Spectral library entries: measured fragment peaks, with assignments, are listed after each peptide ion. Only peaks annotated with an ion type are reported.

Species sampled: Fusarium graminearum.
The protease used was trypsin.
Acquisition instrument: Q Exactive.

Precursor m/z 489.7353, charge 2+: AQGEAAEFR
84.045=76 = immonium E-18,
101.072=42 = immonium Q,
102.056=68 = immonium E,
112.087=24 = immonium R-17,
115.087=36 = internal AA-28,
120.081=34 = immonium F,
143.082=24 = internal AA,
158.093=56 = y1-17,
169.062=24 = internal GE-18,
172.109=67 = a2,
175.119=158 = y1,
183.077=430 = b2-17,
186.089=21 = internal QG,
187.072=36 = internal GE,
200.103=387 = b2,
201.087=45 = internal EA,
240.099=26 = b3-17,
257.124=79 = b3,
258.109=56 = internal GEA,
272.125=21 = internal EAA,
305.162=86 = y2-17,
322.188=321 = y2,
329.147=21 = internal GEAA,
369.143=63 = b4-17,
440.180=26 = b5-17,
445.213=154 = y8-18^2,
451.231=92 = y3,
522.270=195 = y4,
593.306=339 = y5,
704.334=23 = y6-18,
722.350=117 = y6,
761.366=25 = y7-18,
762.346=32 = y7-17,
779.370=999 = y7,
890.403=126 = y8-17
Confidence: 99%